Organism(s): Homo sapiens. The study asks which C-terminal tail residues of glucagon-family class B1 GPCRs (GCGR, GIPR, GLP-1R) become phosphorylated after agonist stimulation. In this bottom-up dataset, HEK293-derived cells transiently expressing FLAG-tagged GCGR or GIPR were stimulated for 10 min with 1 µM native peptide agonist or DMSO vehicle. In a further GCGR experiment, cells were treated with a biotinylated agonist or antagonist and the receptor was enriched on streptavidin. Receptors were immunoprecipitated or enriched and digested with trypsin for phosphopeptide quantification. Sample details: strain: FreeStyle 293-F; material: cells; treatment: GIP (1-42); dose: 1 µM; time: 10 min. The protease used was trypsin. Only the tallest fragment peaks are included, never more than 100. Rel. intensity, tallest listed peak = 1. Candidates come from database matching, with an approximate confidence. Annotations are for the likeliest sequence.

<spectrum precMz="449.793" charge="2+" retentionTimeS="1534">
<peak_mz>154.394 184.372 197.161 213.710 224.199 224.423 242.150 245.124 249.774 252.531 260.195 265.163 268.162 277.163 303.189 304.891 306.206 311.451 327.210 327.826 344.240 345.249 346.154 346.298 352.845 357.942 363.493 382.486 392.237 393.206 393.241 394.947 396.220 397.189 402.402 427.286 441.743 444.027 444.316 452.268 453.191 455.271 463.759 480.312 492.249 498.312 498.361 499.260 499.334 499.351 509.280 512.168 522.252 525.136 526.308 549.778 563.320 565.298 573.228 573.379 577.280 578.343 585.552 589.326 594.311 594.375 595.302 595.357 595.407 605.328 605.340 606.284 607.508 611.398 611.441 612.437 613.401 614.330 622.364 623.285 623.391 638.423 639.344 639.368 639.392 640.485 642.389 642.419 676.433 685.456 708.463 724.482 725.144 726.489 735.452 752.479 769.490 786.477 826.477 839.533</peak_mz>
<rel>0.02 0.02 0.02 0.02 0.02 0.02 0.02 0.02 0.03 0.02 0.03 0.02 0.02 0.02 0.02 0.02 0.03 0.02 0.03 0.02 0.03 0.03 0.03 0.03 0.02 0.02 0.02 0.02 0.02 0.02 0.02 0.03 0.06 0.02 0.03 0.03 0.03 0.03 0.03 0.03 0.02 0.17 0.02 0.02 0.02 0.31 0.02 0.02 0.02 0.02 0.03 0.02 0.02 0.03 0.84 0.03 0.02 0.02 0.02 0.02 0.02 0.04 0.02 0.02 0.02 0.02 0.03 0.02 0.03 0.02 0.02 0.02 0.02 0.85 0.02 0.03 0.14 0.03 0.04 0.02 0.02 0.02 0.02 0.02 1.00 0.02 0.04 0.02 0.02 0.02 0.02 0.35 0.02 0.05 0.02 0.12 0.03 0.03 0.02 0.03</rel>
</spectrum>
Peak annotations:
mz,ion
260.195,y2+
444.316,y4+
685.456,y6+
327.210,b2+
455.271,b3+
526.308,b4+
639.392,b5+
752.479,b6+
509.280,b4-NH3+
622.364,b5-NH3+
735.452,b6-NH3+
498.312,a4+
611.398,a5+
724.482,a6+
Assignment: [Carbamidomethyl]-RLQAIIK
Confidence: fair
Precursor neutral mass: 897.571 Da